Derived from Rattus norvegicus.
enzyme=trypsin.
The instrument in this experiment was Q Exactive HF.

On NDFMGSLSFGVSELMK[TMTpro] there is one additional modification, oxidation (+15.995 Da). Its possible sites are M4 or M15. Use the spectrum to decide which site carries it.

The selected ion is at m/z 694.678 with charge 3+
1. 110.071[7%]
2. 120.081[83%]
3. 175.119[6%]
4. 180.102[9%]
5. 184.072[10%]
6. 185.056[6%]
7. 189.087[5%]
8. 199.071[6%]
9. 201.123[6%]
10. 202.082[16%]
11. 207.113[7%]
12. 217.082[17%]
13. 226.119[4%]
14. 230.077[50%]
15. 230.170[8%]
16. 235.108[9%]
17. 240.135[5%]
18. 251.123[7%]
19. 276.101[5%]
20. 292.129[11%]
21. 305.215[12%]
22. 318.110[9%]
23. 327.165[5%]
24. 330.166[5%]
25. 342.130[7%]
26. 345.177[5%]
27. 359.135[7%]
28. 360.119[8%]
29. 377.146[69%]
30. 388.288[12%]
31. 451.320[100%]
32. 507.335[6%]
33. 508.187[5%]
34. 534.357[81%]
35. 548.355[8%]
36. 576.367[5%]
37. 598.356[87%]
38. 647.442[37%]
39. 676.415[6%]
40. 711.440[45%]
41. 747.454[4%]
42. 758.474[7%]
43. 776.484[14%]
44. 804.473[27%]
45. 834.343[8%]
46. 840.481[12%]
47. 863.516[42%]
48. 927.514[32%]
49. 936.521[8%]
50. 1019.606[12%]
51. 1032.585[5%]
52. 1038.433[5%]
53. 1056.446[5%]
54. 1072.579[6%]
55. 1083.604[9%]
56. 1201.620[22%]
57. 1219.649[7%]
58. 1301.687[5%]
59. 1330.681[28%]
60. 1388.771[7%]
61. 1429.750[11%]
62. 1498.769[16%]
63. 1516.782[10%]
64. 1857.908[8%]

The ion evidence from y_2 at 598.356, y_3 at 711.440 and y_5 at 927.514 matches a modified M15 and not a modification on M4. The modification resides on M15; written in full, NDFMGSLSFGVSELM[Oxidation]K[TMTpro].

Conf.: very strong, 99%
Fragment annotation: imm(F) at 120.081; int(SE-28) at 189.087; int(SE-18) at 199.071; int(SL) at 201.123; a_2 at 202.082; int(SF-28) at 207.113; int(SE) at 217.082; b_2 at 230.077; int(SF) at 235.108; int(MGS) at 276.101; int(SFG) at 292.129; intact tag at 305.215; int(SEL) at 330.166; int(GSLS) at 345.177; b_3-18 at 359.135; b_3-17 at 360.119; b_3 at 377.146; y_1 at 451.320; b_4 at 508.187; y_2-64 at 534.357; y_2 at 598.356; y_3-64 at 647.442; y_3 at 711.440; y_4-64 at 776.484; b_8-18 at 834.343; y_4 at 840.481; y_5-64 at 863.516; y_5 at 927.514; y_7-64 at 1019.606; b_10-18 at 1038.433; b_10 at 1056.446; y_7 at 1083.604